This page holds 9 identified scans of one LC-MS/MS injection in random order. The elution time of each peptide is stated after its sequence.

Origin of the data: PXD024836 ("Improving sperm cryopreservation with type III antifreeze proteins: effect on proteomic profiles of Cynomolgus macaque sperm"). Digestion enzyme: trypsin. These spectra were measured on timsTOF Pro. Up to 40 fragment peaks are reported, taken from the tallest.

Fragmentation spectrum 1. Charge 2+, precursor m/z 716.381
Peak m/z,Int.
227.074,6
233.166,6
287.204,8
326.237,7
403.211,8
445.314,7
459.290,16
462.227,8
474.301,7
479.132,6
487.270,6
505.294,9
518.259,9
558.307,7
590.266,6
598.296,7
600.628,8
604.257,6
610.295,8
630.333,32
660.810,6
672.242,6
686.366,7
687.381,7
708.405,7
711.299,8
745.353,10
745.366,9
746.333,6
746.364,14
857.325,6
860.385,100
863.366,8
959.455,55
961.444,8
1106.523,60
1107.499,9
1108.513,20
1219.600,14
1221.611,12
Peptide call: IVIFVDDLNMPR
Posterior probability: 0.99
Peak labels:
* 326.237 = b3
* 403.211 = y3
* 459.290 = int. VIFV
* 610.295 = y10(2+)
* 630.333 = y5
* 745.366 = y6
* 860.385 = y7
* 959.455 = y8
* 1106.523 = y9
* 1219.600 = y10
Retention time: 62.8 min

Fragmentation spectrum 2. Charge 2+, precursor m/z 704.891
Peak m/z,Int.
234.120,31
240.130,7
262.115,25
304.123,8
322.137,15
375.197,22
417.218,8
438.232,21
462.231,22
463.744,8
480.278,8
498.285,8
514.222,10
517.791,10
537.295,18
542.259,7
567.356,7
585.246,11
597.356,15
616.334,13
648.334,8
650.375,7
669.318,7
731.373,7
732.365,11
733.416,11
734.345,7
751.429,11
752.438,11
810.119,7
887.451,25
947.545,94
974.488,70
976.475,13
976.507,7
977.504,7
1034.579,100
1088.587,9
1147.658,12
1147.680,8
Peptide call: NFISPVTLVYQK
Posterior probability: 0.99
Peak labels:
* 234.120 = a2
* 262.115 = b2
* 375.197 = b3
* 438.232 = y3
* 462.231 = b4
* 517.791 = y9(2+)
* 537.295 = y4
* 542.259 = b5-17
* 650.375 = y5
* 733.416 = y6-18
* 751.429 = y6
* 947.545 = y8
* 1034.579 = y9
* 1147.680 = y10
Retention time: 54.7 min

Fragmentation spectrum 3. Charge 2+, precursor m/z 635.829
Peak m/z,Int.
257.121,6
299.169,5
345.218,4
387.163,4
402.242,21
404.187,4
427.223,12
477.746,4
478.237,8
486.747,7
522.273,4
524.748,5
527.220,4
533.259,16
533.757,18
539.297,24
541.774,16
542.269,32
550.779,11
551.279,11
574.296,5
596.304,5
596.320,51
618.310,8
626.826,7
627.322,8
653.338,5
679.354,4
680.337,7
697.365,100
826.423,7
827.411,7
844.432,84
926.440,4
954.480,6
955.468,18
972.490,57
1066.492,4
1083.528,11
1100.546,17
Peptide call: GLQQFTGHGGLR
Posterior probability: 0.99
Peak labels:
* 257.121 = int. QQ
* 299.169 = b3
* 345.218 = y3
* 402.242 = y4
* 404.187 = int. QQF
* 427.223 = b4
* 477.746 = y9-18(2+)
* 478.237 = y9-17(2+)
* 486.747 = y9(2+)
* 522.273 = y5-17
* 539.297 = y5
* 541.774 = y10-18(2+)
* 542.269 = y10-17(2+)
* 550.779 = y10(2+)
* 551.279 = y10(2+) iso1
* 574.296 = b5
* 596.320 = y6
* 626.826 = precursor-18(2+)
* 627.322 = precursor-17(2+)
* 679.354 = y7-18
* 680.337 = y7-17
* 697.365 = y7
* 826.423 = y8-18
* 827.411 = y8-17
* 844.432 = y8
* 926.440 = b9
* 954.480 = y9-18
* 955.468 = y9-17
* 972.490 = y9
* 1083.528 = y10-17
* 1100.546 = y10
Retention time: 14.4 min

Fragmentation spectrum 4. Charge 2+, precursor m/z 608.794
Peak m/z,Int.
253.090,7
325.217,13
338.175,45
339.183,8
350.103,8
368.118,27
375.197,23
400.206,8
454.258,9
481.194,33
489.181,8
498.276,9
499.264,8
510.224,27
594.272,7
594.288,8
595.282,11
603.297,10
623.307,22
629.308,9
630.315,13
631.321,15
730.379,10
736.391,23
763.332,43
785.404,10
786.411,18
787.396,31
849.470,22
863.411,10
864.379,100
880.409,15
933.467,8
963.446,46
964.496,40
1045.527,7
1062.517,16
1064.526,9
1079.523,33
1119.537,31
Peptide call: HDDLLLGDYR
Posterior probability: 0.99
Peak labels:
* 253.090 = b2
* 338.175 = y2
* 350.103 = b3-18
* 368.118 = b3
* 481.194 = b4
* 510.224 = y4
* 623.307 = y5
* 736.391 = y6
* 849.470 = y7
* 964.496 = y8
* 1079.523 = y9
Retention time: 28.4 min

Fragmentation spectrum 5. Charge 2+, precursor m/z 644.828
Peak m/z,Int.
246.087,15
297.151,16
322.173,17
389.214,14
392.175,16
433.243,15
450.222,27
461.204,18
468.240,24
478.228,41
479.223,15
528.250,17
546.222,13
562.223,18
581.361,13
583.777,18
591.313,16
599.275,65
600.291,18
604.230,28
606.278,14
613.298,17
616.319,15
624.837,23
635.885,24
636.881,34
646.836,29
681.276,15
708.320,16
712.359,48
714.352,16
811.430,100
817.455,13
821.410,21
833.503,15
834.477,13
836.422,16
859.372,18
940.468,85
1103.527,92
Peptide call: GKYEVIMGTYK
Posterior probability: 0.99
Peak labels:
* 392.175 = int. YEV
* 450.222 = y4-18
* 461.204 = b4-17
* 468.240 = y4
* 478.228 = b4
* 599.275 = y5
* 616.319 = y10(2+)
* 712.359 = y6
* 811.430 = y7
* 821.410 = b7
* 940.468 = y8
* 1103.527 = y9
Retention time: 18.0 min

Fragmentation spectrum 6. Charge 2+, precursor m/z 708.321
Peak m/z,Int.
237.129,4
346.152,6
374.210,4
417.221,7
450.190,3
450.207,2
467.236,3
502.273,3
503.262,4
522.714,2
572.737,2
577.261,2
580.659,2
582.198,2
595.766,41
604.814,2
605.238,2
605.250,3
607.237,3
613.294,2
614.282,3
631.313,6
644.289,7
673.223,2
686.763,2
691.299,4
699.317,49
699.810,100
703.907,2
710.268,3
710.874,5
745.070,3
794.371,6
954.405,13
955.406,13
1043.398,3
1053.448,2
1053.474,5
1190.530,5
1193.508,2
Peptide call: QPHVC[Carbamidomethyl]YEQAQR
Posterior probability: 0.99
Peak labels:
* 346.152 = b3-17
* 374.210 = y3
* 502.273 = y4
* 595.766 = y9(2+)
* 605.250 = b5-17
* 613.294 = y5-18
* 614.282 = y5-17
* 631.313 = y5
* 644.289 = y10(2+)
* 699.317 = precursor-18(2+)
* 699.810 = precursor-17(2+)
* 794.371 = y6
* 954.405 = y7
* 955.406 = y7 iso1
* 1053.474 = y8
* 1190.530 = y9
Retention time: 5.8 min

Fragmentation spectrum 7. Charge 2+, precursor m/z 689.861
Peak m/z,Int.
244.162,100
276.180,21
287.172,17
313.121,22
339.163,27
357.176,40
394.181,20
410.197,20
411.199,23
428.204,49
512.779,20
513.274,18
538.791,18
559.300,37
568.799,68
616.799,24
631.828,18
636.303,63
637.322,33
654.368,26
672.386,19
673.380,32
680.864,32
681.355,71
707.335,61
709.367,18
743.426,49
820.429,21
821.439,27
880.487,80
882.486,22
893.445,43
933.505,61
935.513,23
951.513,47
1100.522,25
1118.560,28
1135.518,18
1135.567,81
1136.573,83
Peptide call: EINAAHAILSDPK
Posterior probability: 0.99
Peak labels:
* 244.162 = y2
* 339.163 = b3-18
* 357.176 = b3
* 394.181 = int. NAAH
* 410.197 = b4-18
* 428.204 = b4
* 559.300 = y5
* 568.799 = y11(2+)
* 616.799 = b12(2+)
* 636.303 = b6
* 654.368 = y6-18
* 672.386 = y6
* 680.864 = precursor-18(2+)
* 681.355 = precursor-17(2+)
* 707.335 = b7
* 743.426 = y7
* 820.429 = b8
* 880.487 = y8
* 933.505 = b9
* 951.513 = y9
* 1118.560 = b11-17
* 1135.567 = b11
* 1136.573 = y11
Retention time: 19.7 min

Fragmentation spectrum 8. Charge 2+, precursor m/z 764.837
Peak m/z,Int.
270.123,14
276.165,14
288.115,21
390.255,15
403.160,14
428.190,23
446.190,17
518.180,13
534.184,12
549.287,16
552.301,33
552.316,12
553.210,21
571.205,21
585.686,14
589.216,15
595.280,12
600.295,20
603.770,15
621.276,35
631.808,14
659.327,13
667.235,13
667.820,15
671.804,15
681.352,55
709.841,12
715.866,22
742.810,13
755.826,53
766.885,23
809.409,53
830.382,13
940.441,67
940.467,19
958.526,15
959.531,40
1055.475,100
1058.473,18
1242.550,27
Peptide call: ADTWDMQEYITR
Posterior probability: 0.99
Peak labels:
* 276.165 = y2
* 288.115 = b3
* 403.160 = int. DTW
* 552.316 = y4
* 571.205 = b5-18
* 589.216 = b5
* 621.276 = y9(2+)
* 671.804 = y10(2+)
* 681.352 = y5
* 755.826 = precursor-18(2+)
* 809.409 = y6
* 940.467 = y7
* 1055.475 = y8
Retention time: 45.6 min

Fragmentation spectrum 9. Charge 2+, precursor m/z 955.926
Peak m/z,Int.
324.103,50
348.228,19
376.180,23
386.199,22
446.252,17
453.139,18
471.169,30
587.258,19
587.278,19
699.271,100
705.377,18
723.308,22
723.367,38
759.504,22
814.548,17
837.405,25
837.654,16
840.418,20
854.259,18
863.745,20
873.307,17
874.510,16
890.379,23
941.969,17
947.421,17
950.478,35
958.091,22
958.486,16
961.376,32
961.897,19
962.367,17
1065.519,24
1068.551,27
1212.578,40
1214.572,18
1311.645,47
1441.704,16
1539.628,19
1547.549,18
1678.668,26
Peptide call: YC[Carbamidomethyl]FEVFDLNGDGFISK
Posterior probability: 0.99
Peak labels:
* 324.103 = b2
* 471.169 = b3
* 699.271 = b5
* 723.367 = y7
* 837.405 = y8
* 947.421 = precursor-17(2+)
* 950.478 = y9
* 961.376 = b7
* 1065.519 = y10
* 1212.578 = y11
* 1311.645 = y12
Retention time: 73.4 min